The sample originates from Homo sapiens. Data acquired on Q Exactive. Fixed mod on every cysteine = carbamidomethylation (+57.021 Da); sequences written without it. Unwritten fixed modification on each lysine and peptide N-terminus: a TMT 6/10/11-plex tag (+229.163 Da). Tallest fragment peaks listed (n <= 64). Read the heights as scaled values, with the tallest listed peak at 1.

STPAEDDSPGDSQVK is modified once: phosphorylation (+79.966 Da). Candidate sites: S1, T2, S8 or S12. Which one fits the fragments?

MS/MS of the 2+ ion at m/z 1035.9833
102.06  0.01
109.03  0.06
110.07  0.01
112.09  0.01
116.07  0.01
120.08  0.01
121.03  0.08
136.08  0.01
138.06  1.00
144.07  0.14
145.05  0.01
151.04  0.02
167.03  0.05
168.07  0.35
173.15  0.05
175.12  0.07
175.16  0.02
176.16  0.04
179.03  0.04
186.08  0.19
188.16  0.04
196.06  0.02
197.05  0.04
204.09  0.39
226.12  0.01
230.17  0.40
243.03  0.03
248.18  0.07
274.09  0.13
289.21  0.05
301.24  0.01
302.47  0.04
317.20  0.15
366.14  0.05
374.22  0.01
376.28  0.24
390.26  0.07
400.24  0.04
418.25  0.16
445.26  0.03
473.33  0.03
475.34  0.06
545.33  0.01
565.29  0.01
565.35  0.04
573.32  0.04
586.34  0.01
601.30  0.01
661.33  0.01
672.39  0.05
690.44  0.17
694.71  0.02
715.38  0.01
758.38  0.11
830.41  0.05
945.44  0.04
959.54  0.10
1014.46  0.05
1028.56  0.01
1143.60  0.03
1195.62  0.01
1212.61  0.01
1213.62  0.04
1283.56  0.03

The position is S8, as in STPAEDDS(+79.97)PGDSQVK. Fits S8, not S12: y(4) at 690.44 and y(7) at 959.54. A fit to b(2) at 418.25, b(6) at 830.41 and b(7) at 945.44 is obtained with S8 and not with T2. Fits S8, not S1: b(1) at 317.20, b(2) at 418.25 and b(6) at 830.41.

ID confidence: 0.99
Peak assignments: 102.06 imm(E), 230.17 intact tag, 289.21 a(1), 317.20 b(1), 376.28 y(1), 390.26 a(2), 400.24 b(2)-18, 418.25 b(2), 475.34 y(2), 586.34 b(4), 690.44 y(4), 715.38 b(5), 830.41 b(6), 945.44 b(7), 959.54 y(7), 1014.46 b(8)-98, 1028.56 y(8)-98, 1143.60 y(9)-98, 1283.56 b(11)-98